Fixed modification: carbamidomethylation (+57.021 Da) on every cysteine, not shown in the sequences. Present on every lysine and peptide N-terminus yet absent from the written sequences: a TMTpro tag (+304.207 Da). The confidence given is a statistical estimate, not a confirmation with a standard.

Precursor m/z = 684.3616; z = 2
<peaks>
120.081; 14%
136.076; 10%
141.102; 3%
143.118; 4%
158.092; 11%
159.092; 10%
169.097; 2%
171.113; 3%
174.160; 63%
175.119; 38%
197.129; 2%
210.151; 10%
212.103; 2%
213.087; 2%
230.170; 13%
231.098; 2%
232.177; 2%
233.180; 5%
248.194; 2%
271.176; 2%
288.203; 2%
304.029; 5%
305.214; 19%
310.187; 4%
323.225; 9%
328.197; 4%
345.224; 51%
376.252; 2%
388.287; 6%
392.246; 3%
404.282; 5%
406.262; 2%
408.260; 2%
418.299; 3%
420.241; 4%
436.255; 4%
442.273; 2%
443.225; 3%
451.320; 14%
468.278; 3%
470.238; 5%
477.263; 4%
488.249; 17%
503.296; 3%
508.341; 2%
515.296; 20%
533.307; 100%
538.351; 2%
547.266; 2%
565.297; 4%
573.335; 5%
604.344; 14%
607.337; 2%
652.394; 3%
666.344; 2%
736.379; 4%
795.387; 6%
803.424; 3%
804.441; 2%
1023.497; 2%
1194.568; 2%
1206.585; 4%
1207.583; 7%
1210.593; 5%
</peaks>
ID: METELDGLR
Certainty: very strong, 99%
Mods: only the fixed ones; Formula: C51[13C]7H99N13[15N]2O20S; Monoisotopic mass: 1366.7087 Da; Error: -0.0 ppm; Explained intensity: 28%; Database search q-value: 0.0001; Protein match: 3-hydroxyanthranilate 3,4-dioxygenase (Haao, P46953); Neutral mass: 1366.709 Da
Peak assignments: 158.092 y1-NH3, 175.119 y1, 271.176 y2-NH3, 288.203 y2, 305.214 tag ion, 328.197 y3-NH3, 345.224 y3, 408.260 a1, 436.255 b1, 443.225 y4-NH3, 565.297 b2, 573.335 y5, 666.344 b3, 795.387 b4, 803.424 y7, 1023.497 b6

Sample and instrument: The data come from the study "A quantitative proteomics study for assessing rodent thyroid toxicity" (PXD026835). Taxonomy: Rattus norvegicus. Conditions of this sample: strain: Wistar (RjHan:WI), male; material: liver; fraction: 2. Digestion enzyme: trypsin. Instrument: Q Exactive HF (fragmentation by HCD).